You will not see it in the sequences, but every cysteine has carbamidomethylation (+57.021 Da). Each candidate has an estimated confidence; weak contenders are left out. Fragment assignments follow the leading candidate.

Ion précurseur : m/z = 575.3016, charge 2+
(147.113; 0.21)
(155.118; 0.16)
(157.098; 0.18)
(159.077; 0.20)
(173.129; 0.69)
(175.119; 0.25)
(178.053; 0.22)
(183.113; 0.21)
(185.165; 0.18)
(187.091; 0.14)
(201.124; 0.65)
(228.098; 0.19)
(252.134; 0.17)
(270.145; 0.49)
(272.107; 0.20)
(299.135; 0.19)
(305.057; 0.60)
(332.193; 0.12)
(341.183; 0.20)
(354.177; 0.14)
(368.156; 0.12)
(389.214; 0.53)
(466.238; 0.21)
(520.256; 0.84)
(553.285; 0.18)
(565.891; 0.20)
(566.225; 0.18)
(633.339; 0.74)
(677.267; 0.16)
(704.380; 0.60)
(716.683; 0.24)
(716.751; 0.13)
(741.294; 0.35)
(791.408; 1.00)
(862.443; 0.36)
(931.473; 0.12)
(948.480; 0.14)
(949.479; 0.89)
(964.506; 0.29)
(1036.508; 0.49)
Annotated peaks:
| m/z | ion |
|---|---|
| 147.113 | y1 |
| 332.193 | y3 |
| 389.214 | y4 |
| 520.256 | y5 |
| 633.339 | y6 |
| 704.380 | y7 |
| 791.408 | y8 |
| 862.443 | y9 |
| 949.479 | y10 |
| 1036.508 | y11 |
| 201.124 | b2 |
| 931.473 | y10-H2O |
| 466.238 | y10-H2O++ |
| 183.113 | b2-H2O |
| 270.145 | b3-H2O |
| 341.183 | b4-H2O |
| 173.129 | a2 |
| 159.077 | internal SA |
Proposed sequence: LSSASAIMGNAK
Match confidence: very high, 99%
Modified residues: none
Intensity explained: 65%
Specificity: one end was not made by the enzyme
Order not shown by the fragments: N10-A11

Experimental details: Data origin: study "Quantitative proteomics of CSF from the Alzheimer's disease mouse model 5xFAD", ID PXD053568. Taxonomy: Mus musculus. Recorded for this sample: material: cerebrospinal fluid. Cleavage enzyme: trypsin. These are HCD spectra acquired on Q Exactive HF.